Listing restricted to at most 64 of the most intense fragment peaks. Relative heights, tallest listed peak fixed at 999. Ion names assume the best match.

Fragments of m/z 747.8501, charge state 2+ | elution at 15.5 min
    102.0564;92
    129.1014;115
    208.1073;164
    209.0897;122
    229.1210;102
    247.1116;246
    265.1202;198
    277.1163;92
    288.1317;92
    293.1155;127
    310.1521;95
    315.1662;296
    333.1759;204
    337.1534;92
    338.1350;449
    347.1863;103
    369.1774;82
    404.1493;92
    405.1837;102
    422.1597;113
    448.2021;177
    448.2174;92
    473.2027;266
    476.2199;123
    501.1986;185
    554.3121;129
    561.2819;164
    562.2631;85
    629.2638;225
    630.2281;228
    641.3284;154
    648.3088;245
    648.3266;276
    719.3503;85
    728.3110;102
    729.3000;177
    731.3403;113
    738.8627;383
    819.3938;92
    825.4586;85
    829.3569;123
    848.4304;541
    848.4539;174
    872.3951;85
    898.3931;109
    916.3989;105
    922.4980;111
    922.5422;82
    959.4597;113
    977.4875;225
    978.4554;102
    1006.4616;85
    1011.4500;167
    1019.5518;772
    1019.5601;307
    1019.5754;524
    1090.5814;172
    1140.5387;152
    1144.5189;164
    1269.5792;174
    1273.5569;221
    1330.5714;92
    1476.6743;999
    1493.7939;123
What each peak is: y(1)-H2O (129.10) | b(2)-H2O (208.11) | b(2)-NH3 (209.09) | y(3)-H2O (315.17) | y(3) (333.18) | b(3)-H2O (337.15) | b(3)-NH3 (338.14) | y(4) (448.20) | b(4)-NH3 (501.20) | y(5) (561.28) | y(10)-NH3^2 (562.26) | y(6) (648.33) | b(6)-NH3 (729.30) | y(8) (848.43) | b(8)-H2O (916.40) | y(9)-H2O (959.46) | y(9) (977.49) | y(10) (1140.54) | b(10)-H2O (1144.52) | y(11) (1269.58) | b(11)-H2O (1273.56) | b(12)-H2O (1330.57)
Potential peptides: {"QPEYEVTSLDEGK": "almost certain"}
Modified residues: none | Chemical formula: C64H99N15O26 | Calculated monoisotopic mass: 1493.6886 Da | Share of listed intensity explained: 36% | Backbone bonds with an ion: 8 of 12 | Order taken from the database: Q1-P2, V6-T7, E11-K13

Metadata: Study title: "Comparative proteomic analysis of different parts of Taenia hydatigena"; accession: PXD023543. The sample under study is from Taenia hydatigena. Protease: trypsin. Which instrument? TripleTOF 5600.